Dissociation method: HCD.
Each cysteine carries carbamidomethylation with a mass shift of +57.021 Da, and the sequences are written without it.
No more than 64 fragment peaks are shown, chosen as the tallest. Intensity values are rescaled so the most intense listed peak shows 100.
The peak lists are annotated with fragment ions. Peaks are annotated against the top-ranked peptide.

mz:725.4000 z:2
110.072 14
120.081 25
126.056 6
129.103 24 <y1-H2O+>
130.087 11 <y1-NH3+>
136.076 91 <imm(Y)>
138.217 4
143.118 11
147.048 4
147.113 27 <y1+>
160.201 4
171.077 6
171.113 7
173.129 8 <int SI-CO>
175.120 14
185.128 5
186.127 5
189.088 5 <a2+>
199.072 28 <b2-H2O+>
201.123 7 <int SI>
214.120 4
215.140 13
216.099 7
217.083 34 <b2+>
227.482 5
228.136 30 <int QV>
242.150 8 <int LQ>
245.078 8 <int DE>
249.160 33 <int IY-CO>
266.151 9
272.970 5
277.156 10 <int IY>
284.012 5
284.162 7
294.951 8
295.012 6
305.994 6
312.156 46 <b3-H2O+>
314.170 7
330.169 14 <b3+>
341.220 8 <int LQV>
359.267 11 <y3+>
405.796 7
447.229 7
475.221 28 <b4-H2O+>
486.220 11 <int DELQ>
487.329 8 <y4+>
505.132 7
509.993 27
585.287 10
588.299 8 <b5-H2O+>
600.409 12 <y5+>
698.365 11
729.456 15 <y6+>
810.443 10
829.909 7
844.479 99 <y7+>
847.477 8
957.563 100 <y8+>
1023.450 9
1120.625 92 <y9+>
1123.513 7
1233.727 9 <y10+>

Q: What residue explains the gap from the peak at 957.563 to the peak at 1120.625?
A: Gap: 163.062 | Match: tyrosine (Y) | Residue mass: 163.063

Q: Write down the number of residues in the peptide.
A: 12 residues in total.

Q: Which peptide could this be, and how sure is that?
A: ESIYLDELQVIK
Reliability: very strong

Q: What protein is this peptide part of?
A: E3 ubiquitin-protein ligase RNF25 (RNF25, Q96BH1), residues 24 to 35.